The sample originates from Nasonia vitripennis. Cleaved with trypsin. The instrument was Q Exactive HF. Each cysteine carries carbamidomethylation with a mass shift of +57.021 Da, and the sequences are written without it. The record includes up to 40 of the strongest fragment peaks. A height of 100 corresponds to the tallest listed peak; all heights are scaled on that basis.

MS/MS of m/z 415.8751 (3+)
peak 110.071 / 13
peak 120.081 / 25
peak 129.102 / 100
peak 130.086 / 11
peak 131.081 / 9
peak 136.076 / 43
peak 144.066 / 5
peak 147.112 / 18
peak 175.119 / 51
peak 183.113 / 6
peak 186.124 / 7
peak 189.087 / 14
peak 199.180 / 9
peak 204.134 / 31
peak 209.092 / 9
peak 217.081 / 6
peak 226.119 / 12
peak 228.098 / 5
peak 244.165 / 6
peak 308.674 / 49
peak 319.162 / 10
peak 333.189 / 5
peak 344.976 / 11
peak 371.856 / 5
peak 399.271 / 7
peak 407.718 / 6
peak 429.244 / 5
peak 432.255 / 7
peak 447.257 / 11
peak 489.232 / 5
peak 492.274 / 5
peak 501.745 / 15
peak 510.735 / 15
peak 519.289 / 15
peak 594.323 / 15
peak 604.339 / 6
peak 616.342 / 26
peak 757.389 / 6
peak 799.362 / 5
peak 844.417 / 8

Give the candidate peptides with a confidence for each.
DKGTSYFKDGK
Confidence in the match: near certain, 99%

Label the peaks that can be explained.
immonium F at 120.08 | y1-H2O at 129.10 | y1-NH3 at 130.09 | immonium Y at 136.08 | y1 at 147.11 | y2-H2O at 186.12 | y2 at 204.13 | b2-H2O at 226.12 | y3 at 319.16 | y4-H2O at 429.24 | y4 at 447.26 | b5 at 489.23 | y9 2+ at 501.75 | y5 at 594.32 | y6 at 757.39 | b7 at 799.36 | y7 at 844.42